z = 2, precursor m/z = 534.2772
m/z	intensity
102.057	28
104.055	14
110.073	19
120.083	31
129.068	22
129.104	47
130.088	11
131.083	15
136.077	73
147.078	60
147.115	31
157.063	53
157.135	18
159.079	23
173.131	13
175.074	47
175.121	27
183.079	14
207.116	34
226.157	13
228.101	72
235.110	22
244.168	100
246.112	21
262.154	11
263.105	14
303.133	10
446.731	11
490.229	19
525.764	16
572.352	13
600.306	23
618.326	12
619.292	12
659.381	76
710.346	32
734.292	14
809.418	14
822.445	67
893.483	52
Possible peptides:
1. SSAYSNTLPK - 99%
PTMs: none
Error: +9.7 ppm
Explained intensity: 71%
Bond coverage: 6 of 9
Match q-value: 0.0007
Precursor neutral mass: 1066.540 Da
Residues whose order the peaks leave open: N6-L8
Labelled peaks: 244.17 = y(2), 659.38 = y(6), 136.08 = immonium Y, 228.10 = b(3)-H2O, 822.45 = y(7), 147.08 = a(2), 157.06 = b(2)-H2O, 893.48 = y(8), 175.07 = b(2), 129.10 = y(1)-H2O, 207.12 = int(AY-CO), 147.12 = y(1), 159.08 = int(SA), 235.11 = int(AY), 246.11 = b(3), 525.76 = precursor-NH3 2+, 131.08 = int(SA-CO), 572.35 = y(5), 226.16 = y(2)-H2O, 130.09 = y(1)-NH3, 303.13 = int(SNT)

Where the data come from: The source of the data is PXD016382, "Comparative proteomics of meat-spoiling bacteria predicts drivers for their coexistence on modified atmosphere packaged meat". The sample: material: bacterial cells; medium: meat simulation medium; time: exponential growth phase. Protein digestion was performed with trypsin. Fragmentation: HCD; instrument: Q Exactive HF-X.